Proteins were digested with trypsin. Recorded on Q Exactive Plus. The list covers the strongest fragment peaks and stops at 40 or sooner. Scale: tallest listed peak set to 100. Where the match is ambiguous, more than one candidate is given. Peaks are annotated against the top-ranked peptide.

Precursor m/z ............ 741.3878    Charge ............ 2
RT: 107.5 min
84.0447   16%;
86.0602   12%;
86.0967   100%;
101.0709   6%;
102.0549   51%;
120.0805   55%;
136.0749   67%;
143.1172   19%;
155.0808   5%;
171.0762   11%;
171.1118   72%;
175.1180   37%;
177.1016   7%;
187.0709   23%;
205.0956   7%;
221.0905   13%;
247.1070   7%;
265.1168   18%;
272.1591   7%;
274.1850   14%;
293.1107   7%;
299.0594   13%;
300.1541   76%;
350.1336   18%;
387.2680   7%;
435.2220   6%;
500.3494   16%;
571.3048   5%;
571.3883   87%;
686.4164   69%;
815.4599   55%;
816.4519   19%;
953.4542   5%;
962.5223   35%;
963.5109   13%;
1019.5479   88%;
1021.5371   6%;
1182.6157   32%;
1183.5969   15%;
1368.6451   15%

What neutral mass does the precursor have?
1480.761 Da, calculated as (m/z − 1.00728) × 2.

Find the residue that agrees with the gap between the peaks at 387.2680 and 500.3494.
The gap amounts to 113.0814; the matching residue is leucine or isoleucine (L/I) at residue mass 113.0841.

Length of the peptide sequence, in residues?
A total of 13 residues.

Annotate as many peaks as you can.
84.0447 -> immonium E-H2O, 86.0967 -> immonium L/I, 102.0549 -> immonium E, 120.0805 -> immonium F, 136.0749 -> immonium Y, 143.1172 -> a2, 171.1118 -> b2, 175.1180 -> y1, 177.1016 -> internal GF-CO, 187.0709 -> internal GE, 205.0956 -> internal GF, 221.0905 -> internal YG, 265.1168 -> internal EY-CO, 272.1591 -> a3, 274.1850 -> y2, 293.1107 -> internal EY, 300.1541 -> b3, 350.1336 -> internal GEY, 387.2680 -> y3, 500.3494 -> y4, 571.3883 -> y5, 686.4164 -> y6, 815.4599 -> y7, 962.5223 -> y8, 1019.5479 -> y9, 1182.6157 -> y10

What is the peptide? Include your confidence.
LGEYGFQ[Deamidated]N[Deamidated]ALIVR - 99%

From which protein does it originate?
Albumin (ALB, P08835, Sus scrofa), residues 421 to 433 (not unique: other genes encoding it, 26).

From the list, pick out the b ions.
b2 and b3.

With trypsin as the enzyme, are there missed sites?
Missed cleavages: none.

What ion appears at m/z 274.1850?
m/z 274.1850 represents y2, namely the last 2 residues (VR), charge 1+.